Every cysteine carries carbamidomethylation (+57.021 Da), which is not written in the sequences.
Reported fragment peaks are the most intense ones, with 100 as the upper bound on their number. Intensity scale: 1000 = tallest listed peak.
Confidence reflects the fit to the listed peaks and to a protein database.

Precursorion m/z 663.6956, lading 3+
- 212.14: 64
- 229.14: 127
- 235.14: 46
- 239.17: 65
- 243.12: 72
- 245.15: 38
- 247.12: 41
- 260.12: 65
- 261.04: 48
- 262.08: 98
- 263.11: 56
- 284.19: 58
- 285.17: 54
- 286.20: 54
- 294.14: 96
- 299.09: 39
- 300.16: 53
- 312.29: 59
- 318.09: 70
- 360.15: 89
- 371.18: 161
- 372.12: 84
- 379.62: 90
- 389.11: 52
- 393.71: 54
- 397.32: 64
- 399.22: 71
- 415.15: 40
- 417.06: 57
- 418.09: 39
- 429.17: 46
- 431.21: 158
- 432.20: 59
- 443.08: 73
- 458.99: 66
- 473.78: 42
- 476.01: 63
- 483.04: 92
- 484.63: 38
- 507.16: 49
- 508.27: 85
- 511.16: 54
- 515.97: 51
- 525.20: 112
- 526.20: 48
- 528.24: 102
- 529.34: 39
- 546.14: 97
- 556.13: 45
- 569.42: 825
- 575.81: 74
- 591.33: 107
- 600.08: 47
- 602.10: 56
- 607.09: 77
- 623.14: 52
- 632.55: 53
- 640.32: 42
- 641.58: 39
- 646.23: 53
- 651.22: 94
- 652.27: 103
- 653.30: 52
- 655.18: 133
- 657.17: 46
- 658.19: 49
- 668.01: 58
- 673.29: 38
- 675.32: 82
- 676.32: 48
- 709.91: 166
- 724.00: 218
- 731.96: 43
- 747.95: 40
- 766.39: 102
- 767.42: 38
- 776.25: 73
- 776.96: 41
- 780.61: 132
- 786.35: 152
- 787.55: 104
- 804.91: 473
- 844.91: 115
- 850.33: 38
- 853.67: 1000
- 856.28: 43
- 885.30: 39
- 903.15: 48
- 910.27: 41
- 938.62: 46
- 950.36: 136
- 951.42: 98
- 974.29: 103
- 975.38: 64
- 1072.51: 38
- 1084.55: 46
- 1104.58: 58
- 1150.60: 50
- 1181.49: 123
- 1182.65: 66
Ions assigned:
260.12 y2 +LK
397.32 y3 +H
525.20 y4 +Q
640.32 y5 +D
850.33 y7 +PI
1150.60 y10 +GSR
632.55 y11²⁺ +I
668.01 y12²⁺ +A
747.95 y13²⁺ +C
804.91 y15²⁺ +GG
853.67 y16²⁺ +P
569.42 y16³⁺
284.19 b3 +VAL
655.18 b7
675.32 b14²⁺
508.27 y4-NH3
724.00 b15-H2O²⁺
526.20 y4 13C
Match: VALPGGCAIGSRPIDQHLK, probability 99%
Calculated mass: 1988.0626 Da
Intensity explained: 38%
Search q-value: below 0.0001

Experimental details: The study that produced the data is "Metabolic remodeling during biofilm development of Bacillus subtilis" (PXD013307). Origin (species): Bacillus subtilis subsp. subtilis NCIB 3610 = ATCC 6051 = DSM 10. Conditions of this sample: strain: NCIB 3610; material: pellicle biofilm cells; time: 32 h. Digestion of the proteins employed trypsin. Ions fragmented via HCD. Low-resolution MS/MS; allow 0.5 m/z on fragment masses.